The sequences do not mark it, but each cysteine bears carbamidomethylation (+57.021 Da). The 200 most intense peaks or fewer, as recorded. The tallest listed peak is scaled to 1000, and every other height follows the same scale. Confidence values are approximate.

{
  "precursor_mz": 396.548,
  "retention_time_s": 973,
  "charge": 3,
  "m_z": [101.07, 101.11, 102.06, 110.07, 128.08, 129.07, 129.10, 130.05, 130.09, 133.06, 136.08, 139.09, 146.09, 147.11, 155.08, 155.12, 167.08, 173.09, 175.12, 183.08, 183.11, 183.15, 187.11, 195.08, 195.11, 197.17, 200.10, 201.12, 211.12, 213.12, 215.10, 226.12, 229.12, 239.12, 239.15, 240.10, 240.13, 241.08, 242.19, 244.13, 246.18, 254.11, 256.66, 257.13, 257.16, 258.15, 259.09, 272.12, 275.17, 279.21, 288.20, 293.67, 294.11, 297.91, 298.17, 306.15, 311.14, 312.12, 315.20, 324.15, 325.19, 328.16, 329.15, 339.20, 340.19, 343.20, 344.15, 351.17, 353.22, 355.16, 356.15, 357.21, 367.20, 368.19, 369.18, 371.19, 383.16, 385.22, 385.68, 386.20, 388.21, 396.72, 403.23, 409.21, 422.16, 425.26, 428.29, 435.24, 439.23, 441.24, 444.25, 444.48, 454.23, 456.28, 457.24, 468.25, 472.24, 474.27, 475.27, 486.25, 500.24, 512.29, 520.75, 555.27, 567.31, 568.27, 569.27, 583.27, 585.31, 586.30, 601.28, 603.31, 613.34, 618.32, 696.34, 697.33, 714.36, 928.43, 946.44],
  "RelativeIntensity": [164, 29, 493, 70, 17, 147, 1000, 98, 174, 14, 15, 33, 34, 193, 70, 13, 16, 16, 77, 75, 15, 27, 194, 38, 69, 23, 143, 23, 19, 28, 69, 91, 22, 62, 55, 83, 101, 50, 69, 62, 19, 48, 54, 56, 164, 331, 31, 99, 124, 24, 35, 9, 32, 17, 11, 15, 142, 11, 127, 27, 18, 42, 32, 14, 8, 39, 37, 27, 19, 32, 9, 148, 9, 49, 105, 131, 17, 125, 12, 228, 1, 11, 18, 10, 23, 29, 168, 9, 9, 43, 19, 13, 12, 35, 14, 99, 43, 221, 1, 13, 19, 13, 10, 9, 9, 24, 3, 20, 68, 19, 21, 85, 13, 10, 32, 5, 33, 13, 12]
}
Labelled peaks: y1 +K (147.11); y2 +Q (275.17); y3 +Q (403.23); y4 +A (474.27); y5 +E (603.31); y8 +DVE (946.44); b2 +LK (242.19); b3 +D (357.21); b4 +V (456.28); b6 +EE (714.36); b8++ +AQ (457.24); y1-H2O (129.10); y1-NH3 (130.09); y2-H2O (257.16); y2-NH3 (258.15); y3-H2O (385.22); y3-NH3 (386.20); y5-H2O (585.31); y8-H2O (928.43); b3-H2O (339.20); b3-NH3 (340.19); b5-H2O (567.31); b6-NH3 (697.33); a4 (428.29); internal EAQ-H2O (311.14); internal AQQ (328.16); internal EAQ (329.15); internal KDV (343.20); internal DVE (344.15); internal KDVE (472.24); imm(K) (101.11); imm(E) (102.06); y4 iso1 (475.27)
Likeliest peptide: LKDVEEAQQK
Conf.: near certain, 99%
Formula: C50H86N14O19; Calculated mass: 1186.6194 Da; Share of listed intensity explained: 54%; Backbone bonds with an ion: 8 of 9; Residues the ladder does not order: L1-K2

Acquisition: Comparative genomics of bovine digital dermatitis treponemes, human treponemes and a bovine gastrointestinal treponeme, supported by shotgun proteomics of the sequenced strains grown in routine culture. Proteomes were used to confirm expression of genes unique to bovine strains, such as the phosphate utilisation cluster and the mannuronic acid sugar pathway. Sample conditions: material: cell pellet. Protease: trypsin. The data come from Q Exactive.